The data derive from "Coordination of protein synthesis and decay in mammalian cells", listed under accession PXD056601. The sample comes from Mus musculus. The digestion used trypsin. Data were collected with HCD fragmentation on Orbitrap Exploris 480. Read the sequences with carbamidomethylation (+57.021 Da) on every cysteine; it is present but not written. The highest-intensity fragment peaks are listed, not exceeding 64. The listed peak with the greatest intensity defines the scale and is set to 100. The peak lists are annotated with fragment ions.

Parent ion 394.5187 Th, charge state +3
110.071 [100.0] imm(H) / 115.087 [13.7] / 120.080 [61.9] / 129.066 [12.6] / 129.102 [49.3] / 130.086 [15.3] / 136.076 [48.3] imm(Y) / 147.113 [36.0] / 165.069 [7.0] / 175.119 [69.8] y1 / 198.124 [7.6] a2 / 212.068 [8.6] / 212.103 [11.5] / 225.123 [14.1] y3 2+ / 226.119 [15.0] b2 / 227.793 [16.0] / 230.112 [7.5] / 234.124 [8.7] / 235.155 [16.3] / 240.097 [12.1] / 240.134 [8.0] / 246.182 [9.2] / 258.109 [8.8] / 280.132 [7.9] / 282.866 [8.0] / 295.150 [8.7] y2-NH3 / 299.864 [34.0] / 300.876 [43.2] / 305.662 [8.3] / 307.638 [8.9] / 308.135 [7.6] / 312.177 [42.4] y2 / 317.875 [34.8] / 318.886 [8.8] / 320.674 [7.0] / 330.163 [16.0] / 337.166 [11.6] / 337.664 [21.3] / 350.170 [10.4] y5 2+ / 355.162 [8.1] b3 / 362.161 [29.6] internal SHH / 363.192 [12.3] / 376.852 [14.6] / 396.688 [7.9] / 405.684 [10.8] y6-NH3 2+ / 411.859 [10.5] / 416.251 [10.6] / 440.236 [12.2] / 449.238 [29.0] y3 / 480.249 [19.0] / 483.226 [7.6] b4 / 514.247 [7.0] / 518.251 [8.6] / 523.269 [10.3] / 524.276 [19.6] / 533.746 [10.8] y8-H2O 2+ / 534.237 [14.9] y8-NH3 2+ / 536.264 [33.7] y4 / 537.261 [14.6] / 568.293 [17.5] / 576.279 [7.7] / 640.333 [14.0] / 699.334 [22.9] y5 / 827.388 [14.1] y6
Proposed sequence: PQEQYSHHR (confidence 99%)
Matched intensity: 41%; Cleavages seen: 7 of 8; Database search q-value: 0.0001; Precursor neutral mass: 1180.534 Da; Order not fixed by the main ion series: P1-Q2